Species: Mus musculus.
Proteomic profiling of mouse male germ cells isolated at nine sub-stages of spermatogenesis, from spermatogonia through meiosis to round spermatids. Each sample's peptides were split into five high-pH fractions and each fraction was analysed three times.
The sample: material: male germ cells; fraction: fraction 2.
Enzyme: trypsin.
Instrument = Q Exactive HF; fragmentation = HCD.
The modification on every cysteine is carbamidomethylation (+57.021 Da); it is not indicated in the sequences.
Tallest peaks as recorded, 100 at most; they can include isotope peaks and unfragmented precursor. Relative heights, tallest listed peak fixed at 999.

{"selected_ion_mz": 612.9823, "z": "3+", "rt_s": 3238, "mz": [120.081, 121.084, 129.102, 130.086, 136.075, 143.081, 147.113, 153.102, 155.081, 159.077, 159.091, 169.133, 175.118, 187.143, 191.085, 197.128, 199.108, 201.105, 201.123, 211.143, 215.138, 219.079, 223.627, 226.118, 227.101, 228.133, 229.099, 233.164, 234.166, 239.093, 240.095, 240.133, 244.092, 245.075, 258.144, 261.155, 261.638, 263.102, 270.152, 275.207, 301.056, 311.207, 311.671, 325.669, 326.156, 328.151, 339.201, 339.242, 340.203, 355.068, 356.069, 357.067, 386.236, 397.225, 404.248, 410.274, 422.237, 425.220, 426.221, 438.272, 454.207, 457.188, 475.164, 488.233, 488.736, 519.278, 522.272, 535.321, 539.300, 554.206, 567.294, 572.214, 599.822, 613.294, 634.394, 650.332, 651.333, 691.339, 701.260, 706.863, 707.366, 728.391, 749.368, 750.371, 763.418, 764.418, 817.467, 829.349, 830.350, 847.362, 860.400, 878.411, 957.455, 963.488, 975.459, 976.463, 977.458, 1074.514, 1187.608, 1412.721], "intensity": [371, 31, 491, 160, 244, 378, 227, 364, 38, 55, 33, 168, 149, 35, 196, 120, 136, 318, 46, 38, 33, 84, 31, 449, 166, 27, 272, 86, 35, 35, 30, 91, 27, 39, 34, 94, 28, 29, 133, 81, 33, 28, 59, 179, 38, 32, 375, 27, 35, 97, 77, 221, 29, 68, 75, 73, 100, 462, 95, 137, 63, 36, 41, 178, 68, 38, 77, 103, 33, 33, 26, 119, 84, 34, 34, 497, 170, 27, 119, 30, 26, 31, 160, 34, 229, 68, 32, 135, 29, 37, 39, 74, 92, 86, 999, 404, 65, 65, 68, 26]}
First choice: PMPVPQLVPETEDEKK (0.99)
Modified residues: none; Monoisotopic mass: 1835.9339 Da; Precursor mass error: -4.8 ppm; Explained intensity: 56%; Bonds covered: 13 of 15; Source protein: Cytosolic acyl coenzyme A thioester hydrolase (Acot7, Q91V12); Protein positions: 342-357; Taxon: Mus musculus; Neutral mass: 1835.925 Da; Stretches of unproven order: P1-M2, T11-E12
Peak assignments: y1-H2O (129.102), y1-NH3 (130.086), y1 (147.113), a2 (201.105), b2 (229.099), y2 (275.207), b3 (326.156), internal PET (328.151), internal PQL (339.201), internal PQL iso1 (340.203), y3-H2O (386.236), a4 (397.225), y3 (404.248), internal PVPQ (422.237), b4 (425.220), b4 iso1 (426.221), internal VPQL (438.272), internal PETE (457.188), internal ETED (475.164), y8^2 (488.233), y8^2 iso1 (488.736), y4 (519.278), b5 (522.272), internal PVPQL (535.321), internal PETED (572.214), internal PVPQLV (634.394), b6 (650.332), b6 iso1 (651.333), internal PETEDE (701.260), y12^2 (706.863), y12^2 iso1 (707.366), y6 (749.368), y6 iso1 (750.371), b7 (763.418), b7 iso1 (764.418), y7-H2O (860.400), y7 (878.411), y8-H2O (957.455), y8 (975.459), y8 iso1 (976.463), y8 iso2 (977.458), y9 (1074.514), y10 (1187.608), y12 (1412.721)